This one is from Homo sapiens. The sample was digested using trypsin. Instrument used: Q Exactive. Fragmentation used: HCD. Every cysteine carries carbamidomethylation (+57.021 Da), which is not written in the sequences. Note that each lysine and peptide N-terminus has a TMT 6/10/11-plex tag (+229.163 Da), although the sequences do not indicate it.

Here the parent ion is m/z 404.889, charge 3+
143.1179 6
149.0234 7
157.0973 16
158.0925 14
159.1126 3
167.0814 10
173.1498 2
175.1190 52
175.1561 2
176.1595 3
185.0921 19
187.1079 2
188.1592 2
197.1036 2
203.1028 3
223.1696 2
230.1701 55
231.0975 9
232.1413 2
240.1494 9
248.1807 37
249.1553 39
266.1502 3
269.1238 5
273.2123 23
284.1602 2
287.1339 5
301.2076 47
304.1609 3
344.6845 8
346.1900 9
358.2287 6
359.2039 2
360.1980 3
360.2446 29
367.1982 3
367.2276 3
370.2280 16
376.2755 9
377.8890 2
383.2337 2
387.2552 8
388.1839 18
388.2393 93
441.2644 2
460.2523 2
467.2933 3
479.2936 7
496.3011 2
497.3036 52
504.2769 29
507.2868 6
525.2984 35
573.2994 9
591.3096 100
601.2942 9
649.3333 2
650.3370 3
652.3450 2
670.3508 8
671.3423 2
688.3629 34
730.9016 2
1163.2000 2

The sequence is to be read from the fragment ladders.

The 3+ precursor at m/z 404.889 corresponds to a neutral mass of 1211.645 Da.

Stepping through the y ions from the C-terminus, beginning from water plus a proton (19.018):
y1 175.1190: +156.1012 = R
y2 304.1609: +129.0419 = E
y4 504.2769: +200.1160 = maybe L/I + S, or T + V; order not shown
y5 591.3096: +87.0327 = S
y6 688.3629: +97.0533 = P
Step from the last y ion to MH+: 524.29 = unidentified residues

b-ion series, N-terminus onward, starting at 1.007 (a proton):
b1 301.2076: +300.2003 = A with the terminal +229.16
b2 388.2393: +87.0317 = S
b3 525.2984: +137.0591 = H

Combined: ASHPS{200.1160}ER. These steps give only the mass of each gap.

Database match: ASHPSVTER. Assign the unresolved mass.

200.1160: VT, 200.116 by calculation
Total: 1211.646 Da calculated, 1211.645 Da from the precursor.

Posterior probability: 0.99
Explained peaks: 157.10 -> internal PS-CO, 158.09 -> y(1)-NH3, 159.11 -> internal SV-CO, 167.08 -> internal PS-H2O, 175.12 -> y(1), 185.09 -> internal PS, 187.11 -> internal SV, 203.10 -> internal TE-CO, 230.17 -> tag ion, 231.10 -> internal TE, 266.15 -> internal PSV-H2O, 273.21 -> a(1), 284.16 -> internal PSV, 287.13 -> y(2)-NH3, 301.21 -> b(1), 304.16 -> y(2), 344.68 -> y(6)++, 346.19 -> b(5)-H2O++, 360.24 -> a(2), 370.23 -> b(2)-H2O, 388.18 -> y(3)-NH3, 388.24 -> b(2), 497.30 -> a(3), 504.28 -> y(4), 507.29 -> b(3)-H2O, 525.30 -> b(3), 573.30 -> y(5)-H2O, 591.31 -> y(5), 670.35 -> y(6)-H2O, 671.34 -> y(6)-NH3, 688.36 -> y(6)